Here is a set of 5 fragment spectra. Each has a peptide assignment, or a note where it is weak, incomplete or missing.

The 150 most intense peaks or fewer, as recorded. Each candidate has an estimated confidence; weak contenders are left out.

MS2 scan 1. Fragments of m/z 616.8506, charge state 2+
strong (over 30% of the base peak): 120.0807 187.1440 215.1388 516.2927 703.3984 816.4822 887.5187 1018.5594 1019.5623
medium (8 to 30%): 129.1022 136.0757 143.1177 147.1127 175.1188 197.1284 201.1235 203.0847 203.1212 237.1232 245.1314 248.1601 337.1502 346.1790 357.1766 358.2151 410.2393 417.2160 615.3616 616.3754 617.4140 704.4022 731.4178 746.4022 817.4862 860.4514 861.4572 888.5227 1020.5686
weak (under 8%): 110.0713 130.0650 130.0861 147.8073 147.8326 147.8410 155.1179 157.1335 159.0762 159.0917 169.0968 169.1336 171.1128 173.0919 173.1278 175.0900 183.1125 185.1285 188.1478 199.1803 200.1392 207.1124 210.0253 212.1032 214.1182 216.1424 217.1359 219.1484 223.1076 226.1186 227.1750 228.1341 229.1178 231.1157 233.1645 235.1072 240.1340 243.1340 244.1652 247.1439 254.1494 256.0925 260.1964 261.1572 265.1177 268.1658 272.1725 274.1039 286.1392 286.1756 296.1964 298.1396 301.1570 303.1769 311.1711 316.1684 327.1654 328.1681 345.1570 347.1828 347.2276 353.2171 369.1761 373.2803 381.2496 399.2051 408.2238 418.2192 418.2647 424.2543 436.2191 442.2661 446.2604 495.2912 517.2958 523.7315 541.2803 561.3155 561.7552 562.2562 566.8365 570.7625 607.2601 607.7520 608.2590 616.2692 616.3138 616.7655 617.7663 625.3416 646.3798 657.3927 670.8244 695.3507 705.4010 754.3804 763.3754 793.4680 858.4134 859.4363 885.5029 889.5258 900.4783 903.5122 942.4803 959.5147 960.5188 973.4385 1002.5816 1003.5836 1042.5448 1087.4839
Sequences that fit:
  TLMALGS[Formyl]LAVTK [0.90]
Explained intensity: 54% | Cleavages seen: 9 of 11 | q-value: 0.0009
Fragment ions: [(129.1022, "y1-H2O"), (130.0861, "y1-NH3"), (143.1177, "int. LG-CO"), (147.1127, "y1"), (157.1335, "int. AL-CO"), (171.1128, "int. LG"), (173.1278, "int. VT-CO"), (175.0900, "int. MA-CO"), (183.1125, "int. VT-H2O"), (185.1285, "int. AL"), (187.1440, "a2"), (188.1478, "a2 M+1"), (197.1284, "b2-H2O"), (201.1235, "int. VT"), (203.0847, "int. MA"), (215.1388, "b2"), (216.1424, "b2 M+1"), (217.1359, "int. LM-CO"), (229.1178, "int. S[Formyl]L"), (245.1314, "int. LM"), (248.1601, "y2"), (286.1392, "int. LGS[Formyl]"), (316.1684, "int. LMA"), (346.1790, "b3"), (347.1828, "b3 M+1"), (347.2276, "y3"), (357.1766, "int. ALGS[Formyl]"), (399.2051, "b4-H2O"), (417.2160, "b4"), (418.2192, "b4 M+1"), (418.2647, "y4"), (646.3798, "y6"), (703.3984, "y7"), (704.4022, "y7 M+1"), (705.4010, "y7 M+2"), (816.4822, "y8"), (817.4862, "y8 M+1"), (887.5187, "y9"), (888.5227, "y9 M+1"), (889.5258, "y9 M+2"), (1018.5594, "y10"), (1019.5623, "y10 M+1"), (1020.5686, "y10 M+2")]

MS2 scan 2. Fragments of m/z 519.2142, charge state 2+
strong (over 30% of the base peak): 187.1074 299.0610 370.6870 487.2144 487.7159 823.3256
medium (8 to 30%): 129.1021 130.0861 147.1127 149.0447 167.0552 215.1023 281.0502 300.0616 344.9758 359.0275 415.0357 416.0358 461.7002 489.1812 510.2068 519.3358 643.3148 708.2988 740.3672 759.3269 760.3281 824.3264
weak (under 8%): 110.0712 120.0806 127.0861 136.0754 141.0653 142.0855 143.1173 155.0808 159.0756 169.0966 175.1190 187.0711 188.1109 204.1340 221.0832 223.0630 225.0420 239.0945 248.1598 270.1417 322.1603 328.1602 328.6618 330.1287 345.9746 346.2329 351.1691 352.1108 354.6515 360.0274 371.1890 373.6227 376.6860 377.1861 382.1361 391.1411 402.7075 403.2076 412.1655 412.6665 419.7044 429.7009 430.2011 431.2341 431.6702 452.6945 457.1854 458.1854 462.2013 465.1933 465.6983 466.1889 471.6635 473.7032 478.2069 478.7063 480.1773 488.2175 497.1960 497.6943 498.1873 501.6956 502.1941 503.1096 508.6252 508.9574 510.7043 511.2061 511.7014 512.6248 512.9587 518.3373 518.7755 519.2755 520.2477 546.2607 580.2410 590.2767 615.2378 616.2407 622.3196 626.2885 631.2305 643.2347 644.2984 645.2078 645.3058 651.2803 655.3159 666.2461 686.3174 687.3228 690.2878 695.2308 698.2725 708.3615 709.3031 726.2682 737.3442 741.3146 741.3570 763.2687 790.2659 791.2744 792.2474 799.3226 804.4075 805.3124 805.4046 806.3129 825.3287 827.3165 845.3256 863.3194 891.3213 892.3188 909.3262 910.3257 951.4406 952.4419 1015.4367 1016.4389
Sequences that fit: no confident match

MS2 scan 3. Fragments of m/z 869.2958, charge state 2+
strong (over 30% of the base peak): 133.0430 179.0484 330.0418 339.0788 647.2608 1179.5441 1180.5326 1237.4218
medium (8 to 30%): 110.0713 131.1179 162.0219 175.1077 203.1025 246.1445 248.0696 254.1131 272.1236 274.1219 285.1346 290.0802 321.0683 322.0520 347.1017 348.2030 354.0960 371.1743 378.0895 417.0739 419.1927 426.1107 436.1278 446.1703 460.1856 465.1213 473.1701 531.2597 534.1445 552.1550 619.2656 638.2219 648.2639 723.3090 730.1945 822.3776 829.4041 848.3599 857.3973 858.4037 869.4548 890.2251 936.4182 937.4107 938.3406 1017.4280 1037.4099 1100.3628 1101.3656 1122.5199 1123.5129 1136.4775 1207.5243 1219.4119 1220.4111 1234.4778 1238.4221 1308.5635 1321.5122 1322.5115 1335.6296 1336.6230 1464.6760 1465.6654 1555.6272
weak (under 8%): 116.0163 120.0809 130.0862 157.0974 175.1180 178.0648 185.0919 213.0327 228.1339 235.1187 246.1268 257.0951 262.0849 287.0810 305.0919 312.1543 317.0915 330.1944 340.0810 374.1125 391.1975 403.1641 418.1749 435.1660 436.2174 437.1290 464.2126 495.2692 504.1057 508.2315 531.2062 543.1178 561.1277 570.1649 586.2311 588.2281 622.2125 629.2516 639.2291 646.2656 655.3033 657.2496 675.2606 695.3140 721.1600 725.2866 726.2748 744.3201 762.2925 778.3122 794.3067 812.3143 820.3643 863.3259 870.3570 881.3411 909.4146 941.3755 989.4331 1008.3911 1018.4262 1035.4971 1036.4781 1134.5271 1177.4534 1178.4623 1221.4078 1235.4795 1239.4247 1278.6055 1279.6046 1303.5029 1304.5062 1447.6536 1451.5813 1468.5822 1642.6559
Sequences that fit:
  TTC[Carbamidomethyl]FHPIC[Carbamidomethyl]C[Carbamidomethyl]GSSC[Trioxidation]C[Carbamidomethyl] [0.90]
Explained intensity: 32% | Cleavages seen: 10 of 13 | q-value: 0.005
Fragment ions: [(110.0713, "imm H"), (120.0809, "imm F"), (133.0430, "imm C(cam)"), (175.1077, "a2"), (179.0484, "y1"), (185.0919, "b2-H2O"), (203.1025, "b2"), (287.0810, "int. C[Carbamidomethyl]GS-H2O"), (305.0919, "int. C[Carbamidomethyl]GS"), (330.0418, "y2"), (348.2030, "int. HPI"), (371.1743, "int. PIC[Carbamidomethyl]"), (378.0895, "int. C[Carbamidomethyl]C[Carbamidomethyl]G"), (417.0739, "y3"), (465.1213, "int. C[Carbamidomethyl]C[Carbamidomethyl]GS"), (495.2692, "int. FHPI"), (504.1057, "y4"), (508.2315, "int. HPIC[Carbamidomethyl]"), (531.2062, "int. PIC[Carbamidomethyl]C[Carbamidomethyl]"), (543.1178, "y5-H2O"), (561.1277, "y5"), (588.2281, "int. PIC[Carbamidomethyl]C[Carbamidomethyl]G"), (619.2656, "a5"), (629.2516, "b5-H2O"), (647.2608, "b5"), (648.2639, "b5 M+1"), (675.2606, "int. PIC[Carbamidomethyl]C[Carbamidomethyl]GS"), (721.1600, "y6"), (744.3201, "b6"), (829.4041, "a7"), (857.3973, "b7"), (858.4037, "b7 M+1"), (989.4331, "a8"), (1017.4280, "b8"), (1018.4262, "b8 M+1"), (1177.4534, "b9"), (1178.4623, "b9 M+1"), (1234.4778, "b10"), (1235.4795, "b10 M+1"), (1303.5029, "b11-H2O"), (1304.5062, "b11-H2O M+1"), (1321.5122, "b11"), (1322.5115, "b11 M+1")]

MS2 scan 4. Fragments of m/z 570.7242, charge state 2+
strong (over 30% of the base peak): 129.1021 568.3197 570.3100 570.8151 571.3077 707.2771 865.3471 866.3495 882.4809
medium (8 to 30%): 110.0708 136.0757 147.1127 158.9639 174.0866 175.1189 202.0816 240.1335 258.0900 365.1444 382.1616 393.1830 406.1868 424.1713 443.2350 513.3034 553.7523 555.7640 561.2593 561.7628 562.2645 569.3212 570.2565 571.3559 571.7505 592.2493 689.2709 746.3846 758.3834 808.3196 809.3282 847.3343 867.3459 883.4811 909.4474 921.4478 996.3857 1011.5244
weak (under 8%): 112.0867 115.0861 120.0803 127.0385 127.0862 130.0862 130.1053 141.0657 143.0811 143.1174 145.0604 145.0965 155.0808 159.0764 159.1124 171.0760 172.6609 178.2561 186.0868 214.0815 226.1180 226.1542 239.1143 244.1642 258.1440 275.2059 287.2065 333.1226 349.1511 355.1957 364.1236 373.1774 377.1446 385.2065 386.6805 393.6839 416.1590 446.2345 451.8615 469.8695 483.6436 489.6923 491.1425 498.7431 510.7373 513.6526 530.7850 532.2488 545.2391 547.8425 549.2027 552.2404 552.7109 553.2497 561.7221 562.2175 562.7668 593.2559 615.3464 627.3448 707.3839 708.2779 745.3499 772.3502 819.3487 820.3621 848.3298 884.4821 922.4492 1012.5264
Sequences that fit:
  GSMGTS[Formyl]GEAC[Carbamidomethyl]R [0.90]
Explained intensity: 29% | Cleavages seen: 7 of 10 | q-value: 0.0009
Fragment ions: [(112.0867, "imm R-NH3"), (145.0604, "b2"), (175.1189, "y1"), (258.0900, "b3-H2O"), (333.1226, "b4"), (406.1868, "y3"), (416.1590, "b5-H2O"), (424.1713, "y8-H2O^2+"), (489.6923, "y9-H2O^2+"), (549.2027, "b6"), (561.7221, "precursor-H2O^2+"), (592.2493, "y5"), (593.2559, "y5 M+1"), (689.2709, "y6-H2O"), (707.2771, "y6"), (708.2779, "y6 M+1"), (808.3196, "y7"), (809.3282, "y7 M+1"), (847.3343, "y8-H2O"), (865.3471, "y8"), (866.3495, "y8 M+1"), (867.3459, "y8 M+2"), (996.3857, "y9")]

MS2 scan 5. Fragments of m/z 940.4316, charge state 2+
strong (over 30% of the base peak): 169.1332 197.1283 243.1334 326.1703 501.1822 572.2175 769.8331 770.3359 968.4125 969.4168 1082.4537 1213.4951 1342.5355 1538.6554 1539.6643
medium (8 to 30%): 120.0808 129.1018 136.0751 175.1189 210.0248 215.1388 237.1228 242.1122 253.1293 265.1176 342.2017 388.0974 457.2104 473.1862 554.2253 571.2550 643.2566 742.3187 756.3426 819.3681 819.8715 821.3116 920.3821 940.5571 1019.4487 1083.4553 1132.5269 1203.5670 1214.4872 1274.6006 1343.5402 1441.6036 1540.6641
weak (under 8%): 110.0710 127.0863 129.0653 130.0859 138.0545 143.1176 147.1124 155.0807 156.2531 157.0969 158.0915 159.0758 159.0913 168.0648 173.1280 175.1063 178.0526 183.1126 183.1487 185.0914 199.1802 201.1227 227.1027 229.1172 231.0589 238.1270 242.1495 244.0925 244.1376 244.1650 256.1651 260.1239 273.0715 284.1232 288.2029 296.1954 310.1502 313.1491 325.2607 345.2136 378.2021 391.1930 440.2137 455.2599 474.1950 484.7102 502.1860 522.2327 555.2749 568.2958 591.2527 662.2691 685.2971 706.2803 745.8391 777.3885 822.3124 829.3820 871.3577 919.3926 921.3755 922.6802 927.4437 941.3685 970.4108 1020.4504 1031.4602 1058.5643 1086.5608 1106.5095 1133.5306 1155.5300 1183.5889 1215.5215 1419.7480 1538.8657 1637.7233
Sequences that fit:
  LEVPVEMNPEGYMTS[Formyl]R [0.60]
  LEVPVEMNPEGYMT[Formyl]SR [0.30]
Too few site-determining ions to place the modification firmly.
Fragment ions for the first candidate: [(136.0751, "imm Y"), (158.0915, "y1-NH3"), (169.1332, "int. VP-CO"), (175.1189, "y1"), (197.1283, "int. VP"), (201.1227, "int. EV-CO"), (215.1388, "a2"), (227.1027, "int. PE"), (229.1172, "int. EV"), (243.1334, "b2"), (244.1376, "b2 M+1"), (284.1232, "int. PEG"), (296.1954, "int. VPV"), (326.1703, "int. EVP"), (342.2017, "b3"), (391.1930, "y3"), (457.2104, "int. PVEM"), (484.7102, "y8^2+"), (522.2327, "y4"), (571.2550, "int. PVEMN"), (685.2971, "y5"), (742.3187, "y6"), (769.8331, "y13^2+"), (770.3359, "y13^2+ M+1"), (819.3681, "y14^2+"), (819.8715, "y14^2+ M+1"), (871.3577, "y7"), (968.4125, "y8"), (969.4168, "y8 M+1"), (1082.4537, "y9"), (1083.4553, "y9 M+1"), (1213.4951, "y10"), (1342.5355, "y11"), (1343.5402, "y11 M+1"), (1441.6036, "y12"), (1538.6554, "y13"), (1539.6643, "y13 M+1"), (1540.6641, "y13 M+2"), (1637.7233, "y14")]

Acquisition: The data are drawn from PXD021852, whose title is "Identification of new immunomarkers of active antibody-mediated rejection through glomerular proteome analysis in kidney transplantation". Species: Homo sapiens. The digest was prepared with trypsin. These spectra were measured on Orbitrap Fusion Lumos.